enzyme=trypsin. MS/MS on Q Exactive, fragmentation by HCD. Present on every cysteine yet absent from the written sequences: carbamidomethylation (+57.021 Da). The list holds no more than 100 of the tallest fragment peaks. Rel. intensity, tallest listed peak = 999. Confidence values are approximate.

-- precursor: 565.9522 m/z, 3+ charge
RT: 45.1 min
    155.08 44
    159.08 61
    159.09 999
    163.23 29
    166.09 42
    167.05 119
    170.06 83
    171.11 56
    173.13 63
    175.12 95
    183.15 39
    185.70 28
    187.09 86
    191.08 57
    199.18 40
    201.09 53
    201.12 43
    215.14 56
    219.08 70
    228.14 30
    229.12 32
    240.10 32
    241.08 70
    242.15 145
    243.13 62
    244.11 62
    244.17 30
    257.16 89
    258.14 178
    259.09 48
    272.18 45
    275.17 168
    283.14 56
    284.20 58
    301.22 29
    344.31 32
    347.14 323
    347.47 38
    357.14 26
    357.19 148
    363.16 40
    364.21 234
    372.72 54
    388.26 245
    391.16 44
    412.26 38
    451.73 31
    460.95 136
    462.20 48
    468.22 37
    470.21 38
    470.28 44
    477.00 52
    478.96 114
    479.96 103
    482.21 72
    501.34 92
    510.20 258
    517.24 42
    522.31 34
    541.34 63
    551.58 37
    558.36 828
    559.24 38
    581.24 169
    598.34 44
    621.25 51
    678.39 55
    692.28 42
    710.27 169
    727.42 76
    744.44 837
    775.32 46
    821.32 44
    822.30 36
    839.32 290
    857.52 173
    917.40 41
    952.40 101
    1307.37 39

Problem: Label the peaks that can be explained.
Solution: 155.08 = b2-CH4SO; 159.09 = imm(W); 171.11 = int. GL; 191.08 = a2; 201.09 = int. AE; 215.14 = int. EL-CO; 219.08 = b2; 241.08 = int. EE-H2O; 242.15 = int. LQ; 243.13 = int. EL; 244.11 = int. WG; 257.16 = y2-H2O; 258.14 = y2-NH3; 259.09 = int. EE; 275.17 = y2; 283.14 = b3-CH4SO; 284.20 = int. GLL; 347.14 = b3; 357.19 = int. LWG; 363.16 = int. AQY; 364.21 = y6-NH3²⁺; 372.72 = y6²⁺; 388.26 = y3; 470.28 = int. LWGL; 482.21 = a4; 501.34 = y4; 510.20 = b4; 517.24 = b5-CH4SO; 541.34 = y5-NH3; 558.36 = y5; 581.24 = b5; 710.27 = b6; 727.42 = y6-NH3; 744.44 = y6; 775.32 = b7-CH4SO; 821.32 = b7-H2O; 822.30 = b7-NH3; 839.32 = b7; 857.52 = y7; 952.40 = b8

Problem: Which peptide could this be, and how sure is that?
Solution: M[Oxidation]AQYAEELWGLLQK
Estimated probability: 0.99

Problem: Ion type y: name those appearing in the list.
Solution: y2, y3, y4, y5, y6 and y7.